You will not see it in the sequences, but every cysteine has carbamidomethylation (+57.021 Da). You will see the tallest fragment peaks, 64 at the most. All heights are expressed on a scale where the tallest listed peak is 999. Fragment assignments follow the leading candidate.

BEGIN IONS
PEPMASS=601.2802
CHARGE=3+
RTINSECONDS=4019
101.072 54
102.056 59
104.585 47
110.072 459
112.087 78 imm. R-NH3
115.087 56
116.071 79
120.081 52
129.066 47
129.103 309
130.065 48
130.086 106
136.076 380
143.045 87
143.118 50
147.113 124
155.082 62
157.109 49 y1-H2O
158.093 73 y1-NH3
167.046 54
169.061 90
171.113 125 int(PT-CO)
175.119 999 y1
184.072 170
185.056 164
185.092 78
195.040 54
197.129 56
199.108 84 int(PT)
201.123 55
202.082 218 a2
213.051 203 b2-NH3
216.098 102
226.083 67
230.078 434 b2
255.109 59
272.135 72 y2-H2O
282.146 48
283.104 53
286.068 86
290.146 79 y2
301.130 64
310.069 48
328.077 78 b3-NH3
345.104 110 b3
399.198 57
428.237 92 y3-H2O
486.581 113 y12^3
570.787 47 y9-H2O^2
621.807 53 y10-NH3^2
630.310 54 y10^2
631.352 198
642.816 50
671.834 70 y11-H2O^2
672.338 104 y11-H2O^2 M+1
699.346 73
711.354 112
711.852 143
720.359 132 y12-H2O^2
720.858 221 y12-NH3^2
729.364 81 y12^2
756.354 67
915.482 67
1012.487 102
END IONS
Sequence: NDDPTTASRPWDRDR
Chance of being right: 0.90
Modifications: none
Molecular formula: C73H112N26O28
Calculated monoisotopic mass: 1800.8139 Da
Precursor mass error: +2.7 ppm
Matched intensity: 46%
Bonds covered: 5 of 14
From protein: 3-oxoacyl-[acyl-carrier-protein] synthase 2 (fabF, A0ABR4RK43)
Taxon: Bordetella bronchiseptica
Residues whose order the peaks leave open: N1-D2, P4-T5, T6-R13

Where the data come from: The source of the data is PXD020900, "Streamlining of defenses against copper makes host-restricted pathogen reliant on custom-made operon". Organism: Bordetella bronchiseptica. Sample conditions: material: cells; medium: Stainer-Scholte medium. Digestion enzyme: trypsin. Acquisition was done on Q Exactive.